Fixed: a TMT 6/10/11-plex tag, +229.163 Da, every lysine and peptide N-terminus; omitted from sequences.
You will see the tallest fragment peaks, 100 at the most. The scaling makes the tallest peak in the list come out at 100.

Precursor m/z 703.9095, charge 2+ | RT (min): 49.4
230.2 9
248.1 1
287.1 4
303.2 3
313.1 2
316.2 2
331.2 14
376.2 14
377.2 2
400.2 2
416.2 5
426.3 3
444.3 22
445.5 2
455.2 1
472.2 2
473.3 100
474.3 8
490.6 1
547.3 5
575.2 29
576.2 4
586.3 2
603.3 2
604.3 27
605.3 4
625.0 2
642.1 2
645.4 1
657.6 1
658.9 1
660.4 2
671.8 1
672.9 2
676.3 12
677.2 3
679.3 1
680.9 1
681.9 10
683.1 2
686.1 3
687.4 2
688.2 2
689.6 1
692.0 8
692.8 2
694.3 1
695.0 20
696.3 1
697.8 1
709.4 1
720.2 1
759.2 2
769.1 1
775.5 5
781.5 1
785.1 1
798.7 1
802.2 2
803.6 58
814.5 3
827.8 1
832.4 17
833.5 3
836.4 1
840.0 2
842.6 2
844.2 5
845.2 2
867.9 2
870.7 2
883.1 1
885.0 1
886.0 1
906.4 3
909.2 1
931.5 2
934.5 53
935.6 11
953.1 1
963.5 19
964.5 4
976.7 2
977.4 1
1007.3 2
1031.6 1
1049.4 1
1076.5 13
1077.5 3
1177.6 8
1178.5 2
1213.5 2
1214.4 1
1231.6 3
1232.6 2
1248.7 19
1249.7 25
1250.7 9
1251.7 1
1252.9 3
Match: TLMEVMPK
Certainty: confident, 99%
Modifications: only the fixed ones
Theoretical neutral mass: 1405.8079 Da
Share of listed intensity explained: 70%
Protein's organism: Homo sapiens
Fragment assignments:
303.2  a1
331.2  b1
376.2  y1
377.2  y1 13C
416.2  a2
426.3  b2-H2O
444.3  b2
473.3  y2
474.3  y2 13C
547.3  a3
575.2  b3
576.2  b3 13C
604.3  y3
605.3  y3 13C
676.3  a4
695.0  prec-H2O++
775.5  a5
803.6  b5
814.5  y5-H2O
832.4  y5
833.5  y5 13C
934.5  b6
935.6  b6 13C
963.5  y6
964.5  y6 13C
1076.5  y7
1077.5  y7 13C

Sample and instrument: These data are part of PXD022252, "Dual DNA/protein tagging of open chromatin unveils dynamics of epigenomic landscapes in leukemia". Organism(s): Homo sapiens. Proteolysis was carried out with trypsin. Peptides were fragmented with CID and the spectra were recorded on LTQ Orbitrap. Fragments were measured at unit resolution, so match them within 0.5 m/z.